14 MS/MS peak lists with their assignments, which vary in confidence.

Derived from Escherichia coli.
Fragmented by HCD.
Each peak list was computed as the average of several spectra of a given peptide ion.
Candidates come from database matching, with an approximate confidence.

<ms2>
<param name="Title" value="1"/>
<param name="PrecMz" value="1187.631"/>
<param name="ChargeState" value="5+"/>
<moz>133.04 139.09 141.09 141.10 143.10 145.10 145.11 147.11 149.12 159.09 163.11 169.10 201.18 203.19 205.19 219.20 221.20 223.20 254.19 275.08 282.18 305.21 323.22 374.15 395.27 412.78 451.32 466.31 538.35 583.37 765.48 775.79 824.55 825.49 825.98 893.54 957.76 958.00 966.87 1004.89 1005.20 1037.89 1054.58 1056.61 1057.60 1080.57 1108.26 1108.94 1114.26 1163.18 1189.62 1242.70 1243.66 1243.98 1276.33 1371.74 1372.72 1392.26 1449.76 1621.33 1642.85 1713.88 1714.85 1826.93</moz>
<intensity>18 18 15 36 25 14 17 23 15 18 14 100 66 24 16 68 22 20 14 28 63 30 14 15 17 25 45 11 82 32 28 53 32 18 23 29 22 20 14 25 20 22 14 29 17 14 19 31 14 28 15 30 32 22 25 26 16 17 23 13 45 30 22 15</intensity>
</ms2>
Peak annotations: 451.32 is y1, 538.35 is y2, 765.48 is y4, 893.54 is y5, 1056.61 is y6, 1242.70 is y7, 1371.74 is y8, 1642.85 is y11, 1713.88 is y12, 1826.93 is y13, 1054.58 is y16(2+), 824.55 is b2, 412.78 is b2(2+), 583.37 is b5(2+), 825.49 is b11(2+), 1163.18 is b14(2+), 775.79 is b14(3+), 1080.57 is b22(3+), 1114.26 is b23(3+), 1276.33 is b27(3+), 282.18 is PAI internal, 374.15 is C(cam)NV internal, 395.27 is PAIL internal, 466.31 is PAILA internal, 133.04 is immonium C(cam), 159.09 is immonium W, 305.21 is whole tag, 825.98 is b11(2+) 13C, 1057.60 is y6 13C
Best match: (itraq8)-SK(itraq8)PPFPATSGAWGK(itraq8)PTC(cam)VN(deam)NVETLC(cam)NVPAILAN(deam)GVEWYQNISK(itraq8)
How sure: 0.30
Runners-up: (itraq8)-SK(itraq8)PPFPATSGAWGK(itraq8)PTC(cam)VNN(deam)VETLC(cam)NVPAILAN(deam)GVEWYQNISK(itraq8), 0.30; (itraq8)-SK(itraq8)PPFPATSGAWGK(itraq8)PTC(cam)VNNVETLC(cam)N(deam)VPAILAN(deam)GVEWYQNISK(itraq8), 0.25
These differ only in where the modification sits.
Protein match: NADH-quinone oxidoreductase subunit F (nuoF, P31979)

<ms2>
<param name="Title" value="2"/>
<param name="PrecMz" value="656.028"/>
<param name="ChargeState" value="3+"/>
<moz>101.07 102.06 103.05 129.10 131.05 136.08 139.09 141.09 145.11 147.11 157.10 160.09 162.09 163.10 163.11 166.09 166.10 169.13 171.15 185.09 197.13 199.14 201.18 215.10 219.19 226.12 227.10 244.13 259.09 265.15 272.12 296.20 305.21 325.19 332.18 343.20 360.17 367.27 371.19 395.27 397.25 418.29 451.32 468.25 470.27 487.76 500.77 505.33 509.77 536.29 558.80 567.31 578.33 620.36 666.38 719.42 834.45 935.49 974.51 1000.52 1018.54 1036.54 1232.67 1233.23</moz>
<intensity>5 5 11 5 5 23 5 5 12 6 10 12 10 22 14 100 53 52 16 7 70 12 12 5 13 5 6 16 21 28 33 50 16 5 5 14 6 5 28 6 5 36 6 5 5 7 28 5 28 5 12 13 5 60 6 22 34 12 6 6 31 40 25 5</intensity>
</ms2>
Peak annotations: 166.09 is y1, 265.15 is y2, 418.29 is b1, 505.33 is b2, 620.36 is b3, 719.42 is b4, 834.45 is b5, 935.49 is b6, 1036.54 is b7, 1232.67 is b9, 1018.54 is b7-18, 272.12 is VN(deam)G internal, 296.20 is PVV internal, 371.19 is VVN(deam)G internal, 395.27 is PVVV internal, 397.25 is TPVV internal, 567.31 is PVVVN(deam)G internal, 305.21 is whole tag
Best match: (itraq8)-LSDVDTTPVVVN(deam)GVVF
How sure: 0.99
Matched intensity: 48%
Protein match: Outer membrane protein assembly factor BamB (bamB, P77774)

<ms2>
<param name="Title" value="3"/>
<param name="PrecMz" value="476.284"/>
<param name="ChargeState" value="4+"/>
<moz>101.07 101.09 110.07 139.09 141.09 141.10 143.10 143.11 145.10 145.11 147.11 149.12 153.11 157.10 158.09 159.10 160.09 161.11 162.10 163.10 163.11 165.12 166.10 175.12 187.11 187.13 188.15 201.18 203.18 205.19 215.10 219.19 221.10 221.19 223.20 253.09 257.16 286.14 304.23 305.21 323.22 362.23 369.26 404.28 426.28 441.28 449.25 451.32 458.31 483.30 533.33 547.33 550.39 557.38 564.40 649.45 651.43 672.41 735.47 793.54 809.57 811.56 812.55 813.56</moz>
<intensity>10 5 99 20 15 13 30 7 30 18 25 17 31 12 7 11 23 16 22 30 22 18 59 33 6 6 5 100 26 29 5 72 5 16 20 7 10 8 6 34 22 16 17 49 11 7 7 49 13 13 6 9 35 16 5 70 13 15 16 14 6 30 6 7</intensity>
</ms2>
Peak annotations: 175.12 is y1, 458.31 is y4, 557.38 is y5, 672.41 is y6, 369.26 is b1(2+), 426.28 is b2(2+), 483.30 is b3(2+), 547.33 is b4(2+), 449.25 is b6(3+), 158.09 is y1-17, 257.16 is y2-17, 441.28 is y4-17, 101.07 is immonium Q, 110.07 is immonium H, 305.21 is whole tag
Best match: (itraq8)-K(itraq8)NNQHDVAIVR
How sure: 0.99
Matched intensity: 22%
Protein match: 2-oxoglutarate dehydrogenase E1 component (sucA, P0AFG3)

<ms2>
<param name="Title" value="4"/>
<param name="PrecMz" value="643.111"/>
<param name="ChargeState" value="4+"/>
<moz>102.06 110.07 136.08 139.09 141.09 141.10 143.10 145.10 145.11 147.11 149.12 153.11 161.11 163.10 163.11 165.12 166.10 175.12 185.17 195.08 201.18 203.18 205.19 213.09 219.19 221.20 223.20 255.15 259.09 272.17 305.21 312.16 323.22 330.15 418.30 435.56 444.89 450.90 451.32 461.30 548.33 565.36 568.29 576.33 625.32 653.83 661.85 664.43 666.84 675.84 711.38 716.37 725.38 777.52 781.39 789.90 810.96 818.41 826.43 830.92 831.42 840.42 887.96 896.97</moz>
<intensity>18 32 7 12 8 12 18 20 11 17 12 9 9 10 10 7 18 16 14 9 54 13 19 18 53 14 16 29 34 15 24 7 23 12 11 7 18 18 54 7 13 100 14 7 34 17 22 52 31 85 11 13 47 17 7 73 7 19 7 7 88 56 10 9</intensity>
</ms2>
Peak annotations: 451.32 is y1, 565.36 is y2, 664.43 is y3, 777.52 is y4, 568.29 is b7(2+), 625.32 is b8(2+), 675.84 is b9(2+), 725.38 is b10(2+), 789.90 is b11(2+), 840.42 is b12(2+), 896.97 is b13(2+), 548.33 is y2-17, 666.84 is b9-18(2+), 716.37 is b10-18(2+), 781.39 is b11-17(2+), 831.42 is b12-18(2+), 887.96 is b13-18(2+), 102.06 is immonium E, 305.21 is whole tag
Best match: (itraq8)-TQRPSTC(cam)NTVETLLVNK(itraq8)
How sure: 0.99
Matched intensity: 51%
Protein match: Gamma-glutamyl phosphate reductase (proA, P07004)

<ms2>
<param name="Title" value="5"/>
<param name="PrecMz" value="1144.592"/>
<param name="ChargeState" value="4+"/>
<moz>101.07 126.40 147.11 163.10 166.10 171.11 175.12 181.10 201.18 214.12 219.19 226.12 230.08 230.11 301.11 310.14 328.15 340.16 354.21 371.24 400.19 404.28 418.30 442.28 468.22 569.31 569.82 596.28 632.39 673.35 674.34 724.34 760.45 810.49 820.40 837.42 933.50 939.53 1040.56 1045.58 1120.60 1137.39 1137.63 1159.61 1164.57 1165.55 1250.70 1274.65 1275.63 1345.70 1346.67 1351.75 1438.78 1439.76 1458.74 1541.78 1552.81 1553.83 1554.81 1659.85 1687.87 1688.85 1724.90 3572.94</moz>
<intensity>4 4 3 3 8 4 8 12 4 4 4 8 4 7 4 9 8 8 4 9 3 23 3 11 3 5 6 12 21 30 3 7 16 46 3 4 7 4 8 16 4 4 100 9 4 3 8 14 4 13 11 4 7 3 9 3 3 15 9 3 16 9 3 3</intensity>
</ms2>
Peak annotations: 175.12 is y1, 371.24 is y3, 442.28 is y4, 810.49 is y8, 939.53 is y9, 1040.56 is y10, 1137.63 is y11, 569.31 is y11(2+), 1250.70 is y12, 1351.75 is y13, 1438.78 is y14, 1552.81 is y15, 404.28 is b1, 632.39 is b3, 760.45 is b4, 1045.58 is b7, 1159.61 is b8, 1274.65 is b9, 1345.70 is b10, 1458.74 is b11, 1687.87 is b13, 354.21 is y3-17, 1120.60 is y11-17, 1541.78 is b12-18, 171.11 is VA internal, 214.12 is NV internal, 226.12 is QP internal, 230.08 is NN(deam) internal, 230.11 is TQ internal, 301.11 is QGD internal, 310.14 is PTE-18 internal, 328.15 is PTE internal, 400.19 is VQGD internal, 101.07 is immonium Q, 569.82 is y11(2+) 13C, 1688.85 is b13 13C
Best match: (itraq8)-VEVQGDLNN(deam)ALTQPQN(deam)QQQLN(deam)NVAVNSTLPTEPATVAPVR
How sure: 0.55
Runners-up: (itraq8)-VEVQGDLN(deam)NALTQPQNQQQLN(deam)NVAVN(deam)STLPTEPATVAPVR, 0.10; (itraq8)-VEVQGDLN(deam)NALTQPQN(deam)QQQLNNVAVN(deam)STLPTEPATVAPVR, 0.10; (itraq8)-VEVQGDLN(deam)NALTQPQN(deam)QQQLNN(deam)VAVNSTLPTEPATVAPVR, 0.05
These differ only in where the modification sits.
Protein match: Cell division protein DamX (damX, P11557)

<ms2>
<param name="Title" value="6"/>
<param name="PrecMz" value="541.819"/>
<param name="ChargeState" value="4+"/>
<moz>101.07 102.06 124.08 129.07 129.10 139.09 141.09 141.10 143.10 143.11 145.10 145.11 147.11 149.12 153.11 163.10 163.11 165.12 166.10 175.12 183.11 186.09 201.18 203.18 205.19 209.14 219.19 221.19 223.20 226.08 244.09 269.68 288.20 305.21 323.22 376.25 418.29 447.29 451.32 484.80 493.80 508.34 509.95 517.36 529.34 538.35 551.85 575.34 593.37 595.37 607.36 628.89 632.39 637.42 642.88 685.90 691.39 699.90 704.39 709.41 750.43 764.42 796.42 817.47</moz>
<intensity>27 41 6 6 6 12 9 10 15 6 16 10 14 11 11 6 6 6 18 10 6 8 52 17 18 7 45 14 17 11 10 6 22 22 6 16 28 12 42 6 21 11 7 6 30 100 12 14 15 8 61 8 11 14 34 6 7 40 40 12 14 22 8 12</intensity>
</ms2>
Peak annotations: 451.32 is y1, 538.35 is y2, 269.68 is y2(2+), 637.42 is y3, 418.29 is b1, 517.36 is b2, 632.39 is b3, 493.80 is b6(2+), 607.36 is b8(2+), 642.88 is b9(2+), 699.90 is b10(2+), 764.42 is b11(2+), 484.80 is b6-18(2+), 691.39 is b10-17(2+), 101.07 is immonium Q, 102.06 is immonium E, 305.21 is whole tag
Best match: (itraq8)-LVDRPTVQANEVSK(itraq8)
How sure: 0.99
Matched intensity: 43%
Protein match: G/U mismatch-specific DNA glycosylase (mug, P0A9H1)

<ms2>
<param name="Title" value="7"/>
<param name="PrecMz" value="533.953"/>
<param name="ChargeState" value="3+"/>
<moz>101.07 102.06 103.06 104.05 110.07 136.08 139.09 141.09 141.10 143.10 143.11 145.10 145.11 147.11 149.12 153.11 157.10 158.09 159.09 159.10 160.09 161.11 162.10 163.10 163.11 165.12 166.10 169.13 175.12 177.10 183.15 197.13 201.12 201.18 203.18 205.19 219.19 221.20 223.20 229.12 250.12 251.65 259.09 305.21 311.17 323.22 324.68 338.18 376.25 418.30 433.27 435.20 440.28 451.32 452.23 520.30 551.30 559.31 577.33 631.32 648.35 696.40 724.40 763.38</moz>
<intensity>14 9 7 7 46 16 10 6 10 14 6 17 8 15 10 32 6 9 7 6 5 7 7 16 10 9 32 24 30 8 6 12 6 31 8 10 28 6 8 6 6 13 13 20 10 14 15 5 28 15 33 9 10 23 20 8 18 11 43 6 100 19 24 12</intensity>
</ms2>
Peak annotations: 175.12 is y1, 338.18 is y2, 452.23 is y3, 551.30 is y4, 648.35 is y5, 324.68 is y5(2+), 763.38 is y6, 433.27 is b1, 520.30 is b2, 577.33 is b3, 724.40 is b4, 158.09 is y1-17, 435.20 is y3-17, 631.32 is y5-17, 559.31 is b3-18, 696.40 is a4, 311.17 is PVN internal, 101.07 is immonium Q, 136.08 is immonium Y, 305.21 is whole tag
Best match: (itraq8)-QSGFLDPVNYR
How sure: 0.99
Matched intensity: 42%
Protein match: Outer membrane protein Slp (slp, P37194)

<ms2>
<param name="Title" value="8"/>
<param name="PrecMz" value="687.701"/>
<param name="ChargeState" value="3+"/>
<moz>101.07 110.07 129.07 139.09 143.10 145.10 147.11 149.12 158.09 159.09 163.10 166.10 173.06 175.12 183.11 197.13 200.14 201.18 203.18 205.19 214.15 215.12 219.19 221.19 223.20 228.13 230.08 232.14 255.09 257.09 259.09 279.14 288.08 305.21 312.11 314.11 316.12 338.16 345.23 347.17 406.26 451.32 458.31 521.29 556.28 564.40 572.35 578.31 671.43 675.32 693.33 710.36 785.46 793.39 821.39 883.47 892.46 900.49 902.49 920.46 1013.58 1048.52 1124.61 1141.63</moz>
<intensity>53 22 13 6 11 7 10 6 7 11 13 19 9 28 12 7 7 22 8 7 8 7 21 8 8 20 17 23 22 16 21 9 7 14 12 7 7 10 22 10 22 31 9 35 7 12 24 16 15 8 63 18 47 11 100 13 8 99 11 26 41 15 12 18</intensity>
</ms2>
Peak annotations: 175.12 is y1, 232.14 is y2, 345.23 is y3, 458.31 is y4, 572.35 is y5, 671.43 is y6, 785.46 is y7, 900.49 is y8, 1013.58 is y9, 1141.63 is y10, 406.26 is b1, 521.29 is b2, 578.31 is b3, 693.33 is b4, 821.39 is b5, 920.46 is b6, 1048.52 is b7, 158.09 is y1-17, 215.12 is y2-17, 883.47 is y8-17, 1124.61 is y10-17, 675.32 is b4-18, 793.39 is a5, 892.46 is a6, 173.06 is DG internal, 200.14 is QV-28 internal, 228.13 is QV internal, 230.08 is N(deam)N internal, 288.08 is DGD internal, 101.07 is immonium Q, 305.21 is whole tag
Best match: (itraq8)-TDGDQVQIN(deam)NVNILGR
How sure: 0.95
Matched intensity: 66%
Protein match: Putative acyl-CoA thioester hydrolase YbhC (ybhC, P46130)

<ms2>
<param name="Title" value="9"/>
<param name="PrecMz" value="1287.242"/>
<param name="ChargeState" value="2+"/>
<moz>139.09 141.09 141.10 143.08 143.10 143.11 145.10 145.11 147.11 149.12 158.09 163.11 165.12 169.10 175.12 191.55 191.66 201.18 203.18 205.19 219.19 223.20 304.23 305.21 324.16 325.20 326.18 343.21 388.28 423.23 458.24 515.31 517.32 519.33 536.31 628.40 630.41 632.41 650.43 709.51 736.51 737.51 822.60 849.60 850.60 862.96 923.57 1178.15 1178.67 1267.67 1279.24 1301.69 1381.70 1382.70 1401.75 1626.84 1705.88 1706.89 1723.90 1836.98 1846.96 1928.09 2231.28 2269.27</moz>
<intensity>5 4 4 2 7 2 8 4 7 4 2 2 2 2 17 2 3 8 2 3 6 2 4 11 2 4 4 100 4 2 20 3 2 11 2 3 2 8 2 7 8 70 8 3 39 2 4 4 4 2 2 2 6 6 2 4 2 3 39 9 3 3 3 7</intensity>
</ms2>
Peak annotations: 175.12 is y1, 343.21 is y3, 458.24 is y4, 1301.69 is y12, 1626.84 is y15, 1723.90 is y16, 1836.98 is y17, 737.51 is b1, 850.60 is b2, 2231.28 is b15, 158.09 is y1-17, 325.20 is y3-18, 326.18 is y3-17, 1705.88 is y16-18, 709.51 is a1, 822.60 is a2, 141.10 is PA-28 internal, 169.10 is PA internal, 324.16 is PPE internal, 423.23 is PPEV internal, 536.31 is PPEVL internal, 305.21 is whole tag, 1706.89 is y16-18 13C
Best match: (itraq8)-K(itraq8)IPPEVLTSLNSIDDPAR
How sure: 0.90
Matched intensity: 68%
Protein match: Lon protease (lon, P0A9M0)

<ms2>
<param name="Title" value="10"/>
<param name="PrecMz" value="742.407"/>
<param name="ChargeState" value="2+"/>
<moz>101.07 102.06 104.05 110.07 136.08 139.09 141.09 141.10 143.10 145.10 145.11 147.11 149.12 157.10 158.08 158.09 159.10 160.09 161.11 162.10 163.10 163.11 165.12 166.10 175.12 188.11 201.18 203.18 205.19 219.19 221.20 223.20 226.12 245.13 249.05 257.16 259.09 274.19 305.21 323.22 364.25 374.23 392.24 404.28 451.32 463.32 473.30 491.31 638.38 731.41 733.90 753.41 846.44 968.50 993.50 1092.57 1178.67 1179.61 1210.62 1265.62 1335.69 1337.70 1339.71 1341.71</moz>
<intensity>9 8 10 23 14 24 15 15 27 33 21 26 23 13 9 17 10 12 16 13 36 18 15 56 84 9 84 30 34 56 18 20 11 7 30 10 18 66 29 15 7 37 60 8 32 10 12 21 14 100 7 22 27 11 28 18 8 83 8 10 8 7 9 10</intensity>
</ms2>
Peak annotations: 175.12 is y1, 274.19 is y2, 731.41 is y7, 846.44 is y8, 993.50 is y9, 1092.57 is y10, 392.24 is b1, 491.31 is b2, 638.38 is b3, 753.41 is b4, 968.50 is b7, 1210.62 is b9, 158.09 is y1-17, 257.16 is y2-17, 473.30 is b2-18, 364.25 is a1, 463.32 is a2, 733.90 is precursor-17(2+), 102.06 is immonium E, 305.21 is whole tag
Best match: (itraq8)-SVFN(deam)SAGLEVR
How sure: 0.99
Matched intensity: 36%
Protein match: Aspartate aminotransferase (aspC, P00509)

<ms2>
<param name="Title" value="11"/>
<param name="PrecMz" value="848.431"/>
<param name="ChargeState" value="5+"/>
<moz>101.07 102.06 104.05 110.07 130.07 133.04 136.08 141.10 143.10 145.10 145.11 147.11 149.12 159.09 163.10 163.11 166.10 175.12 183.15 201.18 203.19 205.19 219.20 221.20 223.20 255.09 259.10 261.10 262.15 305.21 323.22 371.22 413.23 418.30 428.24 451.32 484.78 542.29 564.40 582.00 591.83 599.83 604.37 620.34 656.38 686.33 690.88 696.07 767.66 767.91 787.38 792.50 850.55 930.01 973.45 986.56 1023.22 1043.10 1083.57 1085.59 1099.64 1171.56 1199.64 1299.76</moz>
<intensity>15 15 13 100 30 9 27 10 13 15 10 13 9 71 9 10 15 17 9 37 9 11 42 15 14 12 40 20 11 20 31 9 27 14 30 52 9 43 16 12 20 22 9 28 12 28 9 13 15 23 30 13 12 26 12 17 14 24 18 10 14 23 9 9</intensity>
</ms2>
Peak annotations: 175.12 is y1, 413.23 is y3, 686.33 is y6, 787.38 is y7, 973.45 is y8, 1171.56 is y10, 582.00 is b12(3+), 930.01 is b13(2+), 620.34 is b13(3+), 986.56 is b14(2+), 1043.10 is b15(2+), 1099.64 is b16(2+), 1023.22 is b24(3+), 102.06 is immonium E, 104.05 is immonium M, 110.07 is immonium H, 133.04 is immonium C(cam), 159.09 is immonium W, 305.21 is whole tag
Best match: (itraq8)-RLPELMSLLRDDDILILTADHGC(cam)DPTWTGTDHTR
How sure: 0.90
Matched intensity: 39%
Protein match: Phosphopentomutase (deoB, P0A6K6)

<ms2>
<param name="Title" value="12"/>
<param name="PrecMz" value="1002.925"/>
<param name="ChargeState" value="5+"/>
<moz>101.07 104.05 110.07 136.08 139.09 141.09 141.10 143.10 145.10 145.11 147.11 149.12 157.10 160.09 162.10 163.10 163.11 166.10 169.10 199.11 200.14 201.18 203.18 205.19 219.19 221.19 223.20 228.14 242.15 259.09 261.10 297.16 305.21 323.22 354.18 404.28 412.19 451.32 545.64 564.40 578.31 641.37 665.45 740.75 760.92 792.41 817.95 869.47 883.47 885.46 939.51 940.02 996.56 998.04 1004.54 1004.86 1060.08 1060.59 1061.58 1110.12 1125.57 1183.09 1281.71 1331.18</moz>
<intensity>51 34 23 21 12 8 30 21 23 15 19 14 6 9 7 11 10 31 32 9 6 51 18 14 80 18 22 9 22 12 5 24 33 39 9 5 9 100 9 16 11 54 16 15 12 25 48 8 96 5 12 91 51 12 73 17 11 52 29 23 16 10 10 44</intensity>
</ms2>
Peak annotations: 451.32 is y1, 564.40 is y2, 665.45 is y3, 1125.57 is y17(2+), 1183.09 is y18(2+), 1331.18 is y21(2+), 578.31 is b3, 792.41 is b5, 1281.71 is b7, 641.37 is b7(2+), 760.92 is b10(2+), 817.95 is b12(2+), 883.47 is b13(2+), 940.02 is b14(2+), 996.56 is b15(2+), 1060.59 is b16(2+), 1110.12 is b17(2+), 141.10 is PA-28 internal, 169.10 is PA internal, 200.14 is QV-28 internal, 228.14 is QV internal, 242.15 is LQ internal, 297.16 is PAQ internal, 354.18 is PAAGG internal, 412.19 is PAQN(deam) internal, 101.07 is immonium Q, 104.05 is immonium M, 110.07 is immonium H, 305.21 is whole tag
Best match: (itraq8)-TGDVDGK(itraq8)PAAGGMLLQVMPAQN(deam)AQQDDFDHLATLTETIK(itraq8)
How sure: 0.90
Matched intensity: 59%
Protein match: 33 kDa chaperonin (hslO, P0A6Y5)

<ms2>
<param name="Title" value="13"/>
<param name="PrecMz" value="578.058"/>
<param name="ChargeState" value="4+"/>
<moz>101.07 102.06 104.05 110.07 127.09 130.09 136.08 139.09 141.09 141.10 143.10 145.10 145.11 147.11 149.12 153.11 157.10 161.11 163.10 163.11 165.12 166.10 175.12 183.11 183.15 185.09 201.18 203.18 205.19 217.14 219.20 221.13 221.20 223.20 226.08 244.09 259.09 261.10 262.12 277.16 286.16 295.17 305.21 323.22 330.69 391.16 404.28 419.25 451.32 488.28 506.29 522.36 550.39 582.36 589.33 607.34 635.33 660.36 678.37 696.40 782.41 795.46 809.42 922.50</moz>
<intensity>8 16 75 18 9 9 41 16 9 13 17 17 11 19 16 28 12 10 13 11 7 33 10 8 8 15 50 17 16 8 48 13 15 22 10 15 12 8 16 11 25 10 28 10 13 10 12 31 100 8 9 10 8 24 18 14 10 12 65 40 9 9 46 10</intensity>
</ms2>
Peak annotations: 451.32 is y1, 582.36 is y2, 696.40 is y3, 795.46 is y4, 419.25 is b1, 506.29 is b2, 607.34 is b3, 678.37 is b4, 809.42 is b5, 922.50 is b6, 635.33 is y8-17(2+), 488.28 is b2-18, 589.33 is b3-18, 660.36 is b4-18, 391.16 is FNE internal, 102.06 is immonium E, 104.05 is immonium M, 305.21 is whole tag
Best match: (itraq8)-NSTAMLTTFNEVNMK(itraq8)
How sure: 0.99
Matched intensity: 42%
Protein match: Dihydrolipoyllysine-residue succinyltransferase component of 2-oxoglutarate dehydrogenase complex (sucB, P0AFG6)

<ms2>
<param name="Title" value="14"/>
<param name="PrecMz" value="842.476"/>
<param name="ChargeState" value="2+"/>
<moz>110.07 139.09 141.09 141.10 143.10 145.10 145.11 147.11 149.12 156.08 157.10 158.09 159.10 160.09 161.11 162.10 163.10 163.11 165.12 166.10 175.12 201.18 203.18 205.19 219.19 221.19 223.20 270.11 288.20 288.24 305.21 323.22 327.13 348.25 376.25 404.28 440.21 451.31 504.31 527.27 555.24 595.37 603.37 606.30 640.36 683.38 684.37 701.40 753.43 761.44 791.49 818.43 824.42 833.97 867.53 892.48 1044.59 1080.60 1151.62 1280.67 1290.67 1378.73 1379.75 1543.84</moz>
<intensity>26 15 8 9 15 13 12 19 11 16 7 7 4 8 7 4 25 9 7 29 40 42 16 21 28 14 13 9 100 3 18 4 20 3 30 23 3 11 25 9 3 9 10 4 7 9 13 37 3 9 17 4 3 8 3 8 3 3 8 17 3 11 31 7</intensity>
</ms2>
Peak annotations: 175.12 is y1, 527.27 is y4, 640.36 is y5, 753.43 is y6, 1151.62 is y10, 1280.67 is y11, 404.28 is b1, 818.43 is b5, 1044.59 is b7, 158.09 is y1-17, 1378.73 is b10-17, 833.97 is precursor-17(2+), 110.07 is immonium H, 305.21 is whole tag
Best match: (itraq8)-VENGNIILHTNR
How sure: 0.99
Matched intensity: 20%
Protein match: Thioredoxin reductase (trxB, P0A9P4)